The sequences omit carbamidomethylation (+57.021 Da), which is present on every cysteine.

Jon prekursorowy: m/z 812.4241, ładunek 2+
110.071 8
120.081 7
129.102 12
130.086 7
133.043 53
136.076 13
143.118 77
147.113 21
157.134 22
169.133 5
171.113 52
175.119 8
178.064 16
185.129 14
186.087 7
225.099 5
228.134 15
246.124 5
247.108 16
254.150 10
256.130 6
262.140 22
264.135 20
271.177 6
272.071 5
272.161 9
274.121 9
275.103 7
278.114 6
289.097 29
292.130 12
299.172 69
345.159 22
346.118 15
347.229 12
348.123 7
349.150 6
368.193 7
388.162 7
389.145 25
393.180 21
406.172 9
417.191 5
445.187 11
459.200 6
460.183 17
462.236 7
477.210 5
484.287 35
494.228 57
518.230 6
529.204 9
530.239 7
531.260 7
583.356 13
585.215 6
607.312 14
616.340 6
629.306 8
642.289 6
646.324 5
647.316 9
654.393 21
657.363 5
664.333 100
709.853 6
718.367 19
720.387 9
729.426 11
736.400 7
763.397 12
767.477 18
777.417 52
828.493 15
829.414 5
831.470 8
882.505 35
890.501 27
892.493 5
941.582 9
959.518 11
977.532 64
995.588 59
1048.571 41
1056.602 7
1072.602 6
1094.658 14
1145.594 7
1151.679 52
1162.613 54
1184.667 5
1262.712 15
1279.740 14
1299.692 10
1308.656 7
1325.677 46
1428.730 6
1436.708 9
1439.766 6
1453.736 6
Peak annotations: y1 (147.11), y2 (262.14), y3 (393.18), y4 (494.23), y5 (607.31), y6 (664.33), y7 (777.42), y8 (890.50), y9 (977.53), y10 (1048.57), y11 (1162.61), y12 (1325.68), y13 (1453.74), b2 (171.11), b3 (299.17), b4 (462.24), b6 (647.32), y1-H2O (129.10), y1-NH3 (130.09), y6-H2O (646.32), y9-H2O (959.52), y11-NH3 (1145.59), y12-NH3 (1308.66), y13-NH3 (1436.71), y13-H2O++ (718.37), b6-H2O (629.31), b8-H2O (829.41), a2 (143.12), a3 (271.18), int. NA (186.09), int. VQ (228.13), int. ASL-H2O (254.15), int. QY-CO (264.14), int. ASL (272.16), int. YN (278.11), int. QY (292.13), int. TMD (348.12), int. YNA (349.15), int. QYN (406.17), int. QYNA (477.21), imm. Y (136.08)
Ranking: {"AVQYNASLIGLTMDK": "high, 99%"}
Modified residues: none
Chemical formula: C71H118N18O23S
Calculated monoisotopic mass: 1622.8338 Da
Precursor error: -0.1 ppm
Explained intensity: 55%

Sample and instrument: Digest: trypsin. The peptide ions were fragmented by HCD; the mass spectrometer was Orbitrap Exploris 480.